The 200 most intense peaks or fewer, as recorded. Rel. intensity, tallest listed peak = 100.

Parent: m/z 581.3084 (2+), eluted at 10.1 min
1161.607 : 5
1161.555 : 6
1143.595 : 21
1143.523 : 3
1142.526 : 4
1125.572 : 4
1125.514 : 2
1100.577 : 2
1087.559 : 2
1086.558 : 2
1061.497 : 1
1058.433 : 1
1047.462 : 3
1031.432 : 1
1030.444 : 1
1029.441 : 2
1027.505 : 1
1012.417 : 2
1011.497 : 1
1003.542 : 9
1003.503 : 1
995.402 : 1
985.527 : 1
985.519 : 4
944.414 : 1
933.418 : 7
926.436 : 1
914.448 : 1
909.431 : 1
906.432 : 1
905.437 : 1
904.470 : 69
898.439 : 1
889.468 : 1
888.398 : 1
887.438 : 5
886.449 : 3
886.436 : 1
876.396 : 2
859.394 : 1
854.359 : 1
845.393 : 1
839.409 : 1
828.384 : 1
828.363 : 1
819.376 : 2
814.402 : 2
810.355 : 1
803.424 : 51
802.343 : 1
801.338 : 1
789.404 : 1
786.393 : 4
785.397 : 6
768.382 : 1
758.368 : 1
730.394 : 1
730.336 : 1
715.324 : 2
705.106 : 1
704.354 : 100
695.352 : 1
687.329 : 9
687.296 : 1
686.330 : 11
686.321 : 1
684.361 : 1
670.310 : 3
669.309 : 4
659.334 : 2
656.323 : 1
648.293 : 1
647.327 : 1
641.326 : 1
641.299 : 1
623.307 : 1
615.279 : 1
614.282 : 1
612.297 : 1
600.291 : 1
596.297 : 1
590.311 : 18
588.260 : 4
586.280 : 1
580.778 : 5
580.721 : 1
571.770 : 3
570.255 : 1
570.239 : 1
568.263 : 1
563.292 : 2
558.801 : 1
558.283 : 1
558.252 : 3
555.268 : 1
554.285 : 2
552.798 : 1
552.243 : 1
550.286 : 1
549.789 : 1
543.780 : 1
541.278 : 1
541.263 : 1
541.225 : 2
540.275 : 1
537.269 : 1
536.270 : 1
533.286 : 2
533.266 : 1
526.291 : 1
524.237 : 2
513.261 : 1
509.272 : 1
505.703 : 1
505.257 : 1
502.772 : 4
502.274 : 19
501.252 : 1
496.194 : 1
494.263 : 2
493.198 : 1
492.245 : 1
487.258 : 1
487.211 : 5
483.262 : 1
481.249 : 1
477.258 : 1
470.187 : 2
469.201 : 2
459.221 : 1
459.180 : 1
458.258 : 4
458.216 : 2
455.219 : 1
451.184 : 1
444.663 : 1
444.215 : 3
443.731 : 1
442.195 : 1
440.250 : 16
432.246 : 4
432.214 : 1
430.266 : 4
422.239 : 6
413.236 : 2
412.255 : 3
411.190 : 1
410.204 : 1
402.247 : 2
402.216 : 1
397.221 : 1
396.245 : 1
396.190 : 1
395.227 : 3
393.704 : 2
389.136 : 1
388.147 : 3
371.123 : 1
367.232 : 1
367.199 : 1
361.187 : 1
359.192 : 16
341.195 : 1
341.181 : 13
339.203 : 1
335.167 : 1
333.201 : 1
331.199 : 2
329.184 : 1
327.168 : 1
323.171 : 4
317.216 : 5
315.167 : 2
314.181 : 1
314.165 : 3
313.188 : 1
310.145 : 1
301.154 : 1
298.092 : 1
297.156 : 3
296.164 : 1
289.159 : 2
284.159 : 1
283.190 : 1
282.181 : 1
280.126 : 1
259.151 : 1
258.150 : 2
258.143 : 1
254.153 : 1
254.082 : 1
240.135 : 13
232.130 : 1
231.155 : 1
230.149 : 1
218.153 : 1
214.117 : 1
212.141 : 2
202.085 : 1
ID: GTVTVNSADVAK
Certainty: almost certain, 99%
Calculated monoisotopic mass: 1160.6037 Da; Intensity explained: 61%; Cleavages seen: 10 of 11; Source protein: Outer membrane autotransporter barrel domain protein (Amuc_1537, B2ULH1); Position in protein: 1976-1987; Neutral mass: 1160.602 Da
Explained peaks: y7 (704.354), y9 (904.470), y8 (803.424), y10++ (502.274), y6 (590.311), b5-H2O (440.250), b4 (359.192), b3-H2O (240.135), b4-H2O (341.181), y10 (1003.542), y9-NH3 (887.438), y3 (317.216), prec (1161.607), y4 (432.246), b5 (458.258), y10-H2O (985.519), y10++ isotope (502.772), a5 (430.266), int NSAD (388.147), int TVN-H2O (297.156), a4 (331.199), b6-H2O (554.285), int TVN (315.167), b7 (659.334), y8-NH3++ (393.704), y11++ (552.798), y2 (218.153), b3 (258.143), y8++ (402.216), b6-NH3 (555.268), b9-NH3 (828.363), a3 (230.149), y9-H2O++ (443.731), int VN (214.117), b7-H2O (641.326), b9 (845.393)

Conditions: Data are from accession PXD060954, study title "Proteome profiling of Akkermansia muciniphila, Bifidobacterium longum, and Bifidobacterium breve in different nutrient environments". Sample source (organism): Akkermansia muciniphila ATCC BAA-835. The sample: strain: ATCC BAA-835; treatment: monoculture; medium: BHI base medium; material: cell pellet; time: 24 h. Digestion: trypsin. The mass spectrometer used for acquisition was timsTOF Pro.